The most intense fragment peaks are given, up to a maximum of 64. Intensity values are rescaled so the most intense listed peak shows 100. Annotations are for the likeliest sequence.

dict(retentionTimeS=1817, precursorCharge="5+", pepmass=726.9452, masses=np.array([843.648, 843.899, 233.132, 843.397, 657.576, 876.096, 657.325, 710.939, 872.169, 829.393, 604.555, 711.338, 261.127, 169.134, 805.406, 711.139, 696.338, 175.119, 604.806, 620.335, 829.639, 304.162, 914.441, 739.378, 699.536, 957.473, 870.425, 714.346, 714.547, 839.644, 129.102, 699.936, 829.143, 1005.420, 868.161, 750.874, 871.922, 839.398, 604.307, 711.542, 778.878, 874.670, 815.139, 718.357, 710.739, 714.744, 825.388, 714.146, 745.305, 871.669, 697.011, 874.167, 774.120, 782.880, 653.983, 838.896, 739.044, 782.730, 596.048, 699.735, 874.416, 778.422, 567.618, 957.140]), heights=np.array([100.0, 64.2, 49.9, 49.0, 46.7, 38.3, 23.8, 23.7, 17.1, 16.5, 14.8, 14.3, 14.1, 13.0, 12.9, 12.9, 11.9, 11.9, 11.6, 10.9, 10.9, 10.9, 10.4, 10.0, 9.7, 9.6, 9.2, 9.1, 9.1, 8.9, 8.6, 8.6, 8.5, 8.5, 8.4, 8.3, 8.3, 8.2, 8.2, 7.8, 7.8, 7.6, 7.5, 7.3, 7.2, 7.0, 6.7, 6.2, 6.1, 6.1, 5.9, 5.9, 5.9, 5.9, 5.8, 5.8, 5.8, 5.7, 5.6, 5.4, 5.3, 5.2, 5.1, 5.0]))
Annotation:
175.12,y1 +R
304.16,y2 +E
567.62,y13^3
696.34,y16^3 +KEE
739.04,y17^3 +K
805.41,y19^3 +AQ
876.10,y21^3 +PD
914.44,y22^3 +D
957.14,y23^3 +K
261.13,b2 +M[Oxidation]L
1005.42,b9
233.13,a2
714.15,p-CH4SO^5
714.35,p-CH4SO^5 M+1
714.55,p-CH4SO^5 M+2
714.74,p-CH4SO^5 M+3
739.38,y17^3 M+1
957.47,y23^3 M+1
Candidates, best first:
1. M[Oxidation]LGGEEEKDPDAQKKEEERQEALRQQEEER, probability 90%
Modified residues: oxidation on M1
Molecular formula: C146H240N46O60S
Calculated monoisotopic mass: 3629.6864 Da
Neutral mass: 3629.690 Da

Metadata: Derived from Homo sapiens. The sample: clinical group: histologically normal; time: adult; material: frontal cortex; extract: basic reversed-phase peptide fractionation; method: basic reversed-phase fractionation, LTQ Orbitrap Elite; fraction: 05. The proteins were cleaved with trypsin. Fragmentation by HCD.